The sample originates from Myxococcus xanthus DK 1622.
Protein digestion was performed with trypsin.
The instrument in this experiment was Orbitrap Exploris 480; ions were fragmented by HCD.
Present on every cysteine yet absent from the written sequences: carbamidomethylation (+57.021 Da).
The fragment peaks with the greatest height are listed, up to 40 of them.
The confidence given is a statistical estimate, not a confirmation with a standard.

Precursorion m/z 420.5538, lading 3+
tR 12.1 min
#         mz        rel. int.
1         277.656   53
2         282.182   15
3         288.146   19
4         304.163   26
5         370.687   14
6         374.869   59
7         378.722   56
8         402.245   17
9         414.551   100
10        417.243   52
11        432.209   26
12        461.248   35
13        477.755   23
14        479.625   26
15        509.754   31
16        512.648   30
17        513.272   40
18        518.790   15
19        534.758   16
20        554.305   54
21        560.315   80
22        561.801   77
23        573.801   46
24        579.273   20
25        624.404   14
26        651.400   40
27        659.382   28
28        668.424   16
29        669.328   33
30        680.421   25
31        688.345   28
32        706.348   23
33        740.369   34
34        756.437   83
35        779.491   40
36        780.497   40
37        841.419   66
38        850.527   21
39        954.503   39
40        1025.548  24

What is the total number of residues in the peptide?
The peptide is 11 residues long.

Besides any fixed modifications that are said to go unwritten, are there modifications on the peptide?
None.

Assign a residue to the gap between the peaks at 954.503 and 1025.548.
Gap: 71.045 | Match: alanine (A) | Residue mass: 71.037

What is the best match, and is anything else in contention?
- HPALTADHLER - confident, 99%

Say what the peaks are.
mz,ion
304.163,y2
417.243,y3
554.305,y4
277.656,y4++
669.328,y5
740.369,y6
370.687,y6++
841.419,y7
954.503,y8
477.755,y8++
1025.548,y9
513.272,y9++
561.801,y10++
374.869,y10+++
706.348,b7
288.146,b3-H2O
688.345,b7-H2O
414.551,precursor-H2O+++
282.182,int(PAL)
Further peaks fit a co-eluting peptide: AAVGRPVAAKPVVSQAR (4+, m/z 420.00): y4 461.248, y5 560.315, y6 659.382, y7 756.437